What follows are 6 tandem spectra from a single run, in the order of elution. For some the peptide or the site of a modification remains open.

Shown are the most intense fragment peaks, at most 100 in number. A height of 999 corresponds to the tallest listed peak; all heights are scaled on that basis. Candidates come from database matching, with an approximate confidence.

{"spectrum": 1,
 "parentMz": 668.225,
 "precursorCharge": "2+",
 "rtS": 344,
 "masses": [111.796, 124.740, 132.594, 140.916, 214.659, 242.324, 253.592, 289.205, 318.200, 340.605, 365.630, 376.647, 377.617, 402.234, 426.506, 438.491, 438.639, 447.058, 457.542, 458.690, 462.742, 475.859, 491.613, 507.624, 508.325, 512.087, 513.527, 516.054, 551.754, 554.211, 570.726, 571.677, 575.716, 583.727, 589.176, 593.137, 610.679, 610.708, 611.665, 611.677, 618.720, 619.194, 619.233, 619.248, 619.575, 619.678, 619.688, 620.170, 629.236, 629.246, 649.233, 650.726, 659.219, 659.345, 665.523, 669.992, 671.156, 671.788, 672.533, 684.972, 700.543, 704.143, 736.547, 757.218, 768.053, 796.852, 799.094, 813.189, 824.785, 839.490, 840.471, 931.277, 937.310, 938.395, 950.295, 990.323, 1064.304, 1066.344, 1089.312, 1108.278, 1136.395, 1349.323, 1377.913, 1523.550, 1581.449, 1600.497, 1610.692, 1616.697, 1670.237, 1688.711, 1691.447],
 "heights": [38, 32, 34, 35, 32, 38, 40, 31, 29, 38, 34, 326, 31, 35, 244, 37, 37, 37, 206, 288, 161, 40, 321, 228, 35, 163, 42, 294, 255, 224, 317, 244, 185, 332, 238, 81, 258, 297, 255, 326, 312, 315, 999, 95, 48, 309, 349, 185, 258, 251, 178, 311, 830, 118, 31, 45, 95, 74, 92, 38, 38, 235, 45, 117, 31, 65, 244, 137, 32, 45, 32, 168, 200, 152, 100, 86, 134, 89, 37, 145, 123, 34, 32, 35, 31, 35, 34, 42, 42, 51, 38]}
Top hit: DRDGY[Phospho]SY[Phospho]GSR
Assignment confidence: 55%
Other possibilities: DRDGY[Phospho]SYGS[Phospho]R [35%]
The site of the modification is ambiguous.
Observed mass: 1334.435 Da
Peak identities for the leading candidate: y9^2 (610.71), prec-H3PO4^2 (619.23), y5 (649.23), prec-H2O^2 (659.22), b6-NH3 (757.22), y7-H2O (931.28), y8 (1064.30)

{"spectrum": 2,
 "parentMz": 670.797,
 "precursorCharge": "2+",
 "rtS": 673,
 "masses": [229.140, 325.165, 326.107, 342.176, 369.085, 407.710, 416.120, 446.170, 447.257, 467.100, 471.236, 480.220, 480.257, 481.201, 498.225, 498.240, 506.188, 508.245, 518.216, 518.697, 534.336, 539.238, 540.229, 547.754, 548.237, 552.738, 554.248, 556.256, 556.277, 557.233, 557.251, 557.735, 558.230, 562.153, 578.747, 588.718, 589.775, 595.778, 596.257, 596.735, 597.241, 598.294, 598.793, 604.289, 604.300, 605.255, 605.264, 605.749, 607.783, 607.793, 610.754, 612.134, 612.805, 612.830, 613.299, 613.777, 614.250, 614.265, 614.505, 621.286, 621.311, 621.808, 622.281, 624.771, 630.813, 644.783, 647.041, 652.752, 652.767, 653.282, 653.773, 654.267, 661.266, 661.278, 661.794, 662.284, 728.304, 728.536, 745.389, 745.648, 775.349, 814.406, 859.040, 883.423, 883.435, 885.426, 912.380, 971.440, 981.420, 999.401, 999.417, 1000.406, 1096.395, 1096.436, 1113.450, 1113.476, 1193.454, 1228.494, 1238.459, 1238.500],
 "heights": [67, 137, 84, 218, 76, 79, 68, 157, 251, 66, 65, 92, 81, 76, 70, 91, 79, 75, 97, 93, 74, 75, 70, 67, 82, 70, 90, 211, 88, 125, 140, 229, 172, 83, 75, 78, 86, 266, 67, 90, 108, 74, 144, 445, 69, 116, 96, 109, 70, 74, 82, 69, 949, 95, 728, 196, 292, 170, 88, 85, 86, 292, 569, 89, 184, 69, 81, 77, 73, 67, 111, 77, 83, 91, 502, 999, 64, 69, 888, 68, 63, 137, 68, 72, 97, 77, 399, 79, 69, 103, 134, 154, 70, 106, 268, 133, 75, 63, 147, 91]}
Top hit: LNNSS[Phospho]PNSSGGVK
Assignment confidence: 98%
Modifications: phosphorylation on S5
Share of listed intensity explained: 34%
Observed mass: 1339.579 Da
Peak identities: b3 (342.18), y9-H3PO4^2 (407.71), y5 (447.26), b5-H3PO4 (498.23), y11-H3PO4^2 (508.25), y11-H2O^2 (548.24), y11^2 (557.23), y12-H2O^2 (605.26), y12-NH3^2 (605.75), y12^2 (614.25), prec-H3PO4^2 (621.81), prec-H2O^2 (661.79), prec-NH3^2 (662.28), y8 (745.39), y9-H3PO4 (814.41), y9 (912.38), y10-H2O (981.42), y10 (999.42), y11-NH3 (1096.44), y11 (1113.45)

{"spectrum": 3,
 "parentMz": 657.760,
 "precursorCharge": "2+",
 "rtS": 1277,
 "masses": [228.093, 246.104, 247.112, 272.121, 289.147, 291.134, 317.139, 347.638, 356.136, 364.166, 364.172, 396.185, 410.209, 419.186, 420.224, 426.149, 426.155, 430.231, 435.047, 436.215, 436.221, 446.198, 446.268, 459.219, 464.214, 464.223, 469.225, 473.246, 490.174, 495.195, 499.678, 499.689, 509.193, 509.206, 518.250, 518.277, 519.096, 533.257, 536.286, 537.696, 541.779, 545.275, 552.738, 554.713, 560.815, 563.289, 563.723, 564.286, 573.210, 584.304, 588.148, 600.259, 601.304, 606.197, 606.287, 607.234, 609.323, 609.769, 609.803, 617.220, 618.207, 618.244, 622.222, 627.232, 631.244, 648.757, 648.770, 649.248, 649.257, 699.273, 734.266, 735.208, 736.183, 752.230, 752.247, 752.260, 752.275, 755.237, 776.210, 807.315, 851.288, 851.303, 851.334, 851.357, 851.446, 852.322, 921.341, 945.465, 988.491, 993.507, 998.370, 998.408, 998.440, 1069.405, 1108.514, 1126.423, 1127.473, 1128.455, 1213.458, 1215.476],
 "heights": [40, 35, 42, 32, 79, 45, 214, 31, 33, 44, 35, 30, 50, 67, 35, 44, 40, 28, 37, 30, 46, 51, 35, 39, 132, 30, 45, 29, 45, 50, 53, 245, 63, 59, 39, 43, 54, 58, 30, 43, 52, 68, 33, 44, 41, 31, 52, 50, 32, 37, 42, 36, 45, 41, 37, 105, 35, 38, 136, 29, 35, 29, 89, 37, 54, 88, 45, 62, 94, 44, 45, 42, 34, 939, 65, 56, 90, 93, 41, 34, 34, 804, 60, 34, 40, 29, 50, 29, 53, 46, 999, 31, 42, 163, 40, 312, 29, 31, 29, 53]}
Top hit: TSGAFVY[Phospho]DC[Carbamidomethyl]SK
Assignment confidence: 99%
Modifications: phosphorylation on Y7 and carbamidomethylation on C9
Share of listed intensity explained: 56%
Observed mass: 1313.505 Da
Peak identities: y6^2 (426.16), a5 (436.22), b5-H2O (446.20), b5 (464.21), int(FVY[Phospho]) (490.17), y7^2 (499.69), y4 (509.21), int(Y[Phospho]DC[Carbamidomethyl]) (519.10), b6-H2O (545.28), y9-H2O^2 (554.71), b6 (563.29), y9^2 (563.72), y10^2 (607.23), prec-H2O^2 (648.76), prec-NH3^2 (649.25), prec-H2O^2+i (649.26), y5-NH3 (735.21), y5 (752.23), y6 (851.30), b8 (921.34), y7 (998.37), y8 (1069.41), y9 (1126.42), y10 (1213.46)

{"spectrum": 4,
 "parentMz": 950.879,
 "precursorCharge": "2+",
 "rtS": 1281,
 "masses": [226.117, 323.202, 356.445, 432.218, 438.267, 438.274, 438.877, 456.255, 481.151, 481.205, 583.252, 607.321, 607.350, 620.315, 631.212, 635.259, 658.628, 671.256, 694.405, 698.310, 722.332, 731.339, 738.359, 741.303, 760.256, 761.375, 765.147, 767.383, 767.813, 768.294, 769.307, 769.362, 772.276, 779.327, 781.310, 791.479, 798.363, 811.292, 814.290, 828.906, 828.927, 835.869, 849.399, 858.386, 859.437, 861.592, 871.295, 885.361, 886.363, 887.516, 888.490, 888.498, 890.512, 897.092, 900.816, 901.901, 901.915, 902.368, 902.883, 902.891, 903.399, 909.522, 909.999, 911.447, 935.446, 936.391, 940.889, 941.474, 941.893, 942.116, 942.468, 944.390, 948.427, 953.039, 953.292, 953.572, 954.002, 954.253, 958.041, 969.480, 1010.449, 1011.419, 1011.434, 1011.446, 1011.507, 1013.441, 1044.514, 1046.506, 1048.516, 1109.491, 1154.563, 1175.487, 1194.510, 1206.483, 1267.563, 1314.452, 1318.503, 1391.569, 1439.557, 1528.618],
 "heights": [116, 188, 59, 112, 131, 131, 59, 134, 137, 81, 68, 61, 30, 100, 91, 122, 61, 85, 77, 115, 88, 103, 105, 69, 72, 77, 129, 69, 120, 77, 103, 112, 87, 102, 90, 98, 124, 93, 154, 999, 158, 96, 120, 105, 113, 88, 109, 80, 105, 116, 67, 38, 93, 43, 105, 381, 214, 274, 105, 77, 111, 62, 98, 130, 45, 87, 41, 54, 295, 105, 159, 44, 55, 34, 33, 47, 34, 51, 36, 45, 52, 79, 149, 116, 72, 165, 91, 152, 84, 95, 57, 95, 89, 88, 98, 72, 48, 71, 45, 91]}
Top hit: DQEEEEEKWDATS[Phospho]PK
Assignment confidence: 75%
Other possibilities: DQEEEEEKWDAT[Phospho]SPK [10%]
The site of the modification is ambiguous.
Observed mass: 1899.743 Da
Peak identities for the leading candidate: y5 (583.25), b5 (631.21), b6 (760.26), b7-H2O (871.30), prec-H3PO4^2 (901.90), b10 (1318.50), y12 (1528.62)

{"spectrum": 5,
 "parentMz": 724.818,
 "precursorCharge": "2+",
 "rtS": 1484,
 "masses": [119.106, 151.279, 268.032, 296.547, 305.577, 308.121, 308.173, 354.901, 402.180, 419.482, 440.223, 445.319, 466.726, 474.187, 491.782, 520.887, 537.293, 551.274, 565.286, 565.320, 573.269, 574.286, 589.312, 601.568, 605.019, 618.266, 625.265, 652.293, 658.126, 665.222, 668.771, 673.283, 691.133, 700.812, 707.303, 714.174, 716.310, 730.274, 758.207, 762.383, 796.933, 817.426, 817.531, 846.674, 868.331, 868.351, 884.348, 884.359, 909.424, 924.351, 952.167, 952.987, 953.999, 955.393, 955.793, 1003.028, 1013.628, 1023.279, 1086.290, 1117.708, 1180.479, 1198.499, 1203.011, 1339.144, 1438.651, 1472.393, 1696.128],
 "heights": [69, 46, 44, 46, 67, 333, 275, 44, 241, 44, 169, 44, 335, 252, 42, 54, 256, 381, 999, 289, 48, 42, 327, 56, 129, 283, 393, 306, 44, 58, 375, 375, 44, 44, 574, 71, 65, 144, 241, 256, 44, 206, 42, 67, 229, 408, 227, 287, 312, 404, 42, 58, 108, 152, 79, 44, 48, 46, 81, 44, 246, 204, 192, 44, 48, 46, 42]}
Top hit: LHGWAPGPDY[Phospho]QK
Assignment confidence: 90%
Modifications: phosphorylation on Y10
Share of listed intensity explained: 23%
Observed mass: 1447.621 Da
Peak identities: b3 (308.17), a5 (537.29), b5 (565.29), prec-NH3^2 (716.31), y5 (730.27), y7 (884.36), y8 (955.39), y10-H2O (1180.48), y10 (1198.50)

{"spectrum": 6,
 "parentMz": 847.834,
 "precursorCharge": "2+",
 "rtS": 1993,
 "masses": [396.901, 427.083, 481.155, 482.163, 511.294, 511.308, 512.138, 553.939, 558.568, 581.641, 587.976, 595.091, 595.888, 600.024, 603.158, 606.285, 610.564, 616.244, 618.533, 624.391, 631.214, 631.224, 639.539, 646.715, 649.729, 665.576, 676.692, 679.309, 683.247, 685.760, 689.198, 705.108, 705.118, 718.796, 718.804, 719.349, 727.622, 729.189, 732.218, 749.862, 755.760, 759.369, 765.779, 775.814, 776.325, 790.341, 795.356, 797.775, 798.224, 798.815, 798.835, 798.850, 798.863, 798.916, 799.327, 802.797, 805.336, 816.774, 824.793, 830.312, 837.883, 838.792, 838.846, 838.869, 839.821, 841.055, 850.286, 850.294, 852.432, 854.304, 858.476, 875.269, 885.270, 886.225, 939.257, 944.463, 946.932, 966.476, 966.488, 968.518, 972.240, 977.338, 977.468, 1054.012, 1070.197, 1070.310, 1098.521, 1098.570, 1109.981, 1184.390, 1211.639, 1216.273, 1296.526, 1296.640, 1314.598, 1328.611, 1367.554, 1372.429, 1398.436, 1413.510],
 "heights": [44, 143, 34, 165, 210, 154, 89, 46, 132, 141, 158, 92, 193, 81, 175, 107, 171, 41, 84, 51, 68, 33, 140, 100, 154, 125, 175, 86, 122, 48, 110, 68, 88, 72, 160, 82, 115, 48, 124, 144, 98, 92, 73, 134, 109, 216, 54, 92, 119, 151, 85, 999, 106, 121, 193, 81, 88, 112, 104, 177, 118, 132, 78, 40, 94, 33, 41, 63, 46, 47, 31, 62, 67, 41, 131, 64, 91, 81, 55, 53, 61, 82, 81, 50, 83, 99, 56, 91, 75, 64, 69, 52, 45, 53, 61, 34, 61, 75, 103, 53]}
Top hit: S[Phospho]GDSGGGMY[Phospho]VINLHK
Assignment confidence: 50%
Other possibilities: SGDS[Phospho]GGGMY[Phospho]VINLHK [40%]
The site of the modification is ambiguous.
Observed mass: 1693.653 Da
Peak identities for the leading candidate: b4 (427.08), y4 (511.29), y10^2 (606.29), y5 (624.39), b8-H3PO4 (631.21), b8 (729.19), b14-H2O^2 (765.78), prec-H3PO4^2 (798.85), prec-H2O^2 (838.85), y7 (966.48), b9 (972.24), b11 (1184.39)

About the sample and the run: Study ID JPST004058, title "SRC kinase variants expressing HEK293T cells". In terms of species, the sample is from Homo sapiens. Lysate digested with EasyPep Mini kit; phosphopeptides enriched with High-Select TiO2 kit; LC-MS/MS. Recorded for this sample: strain: HEK293T; material: cell lysate; extract: TiO2 phosphopeptide enrichment. The protease here was trypsin.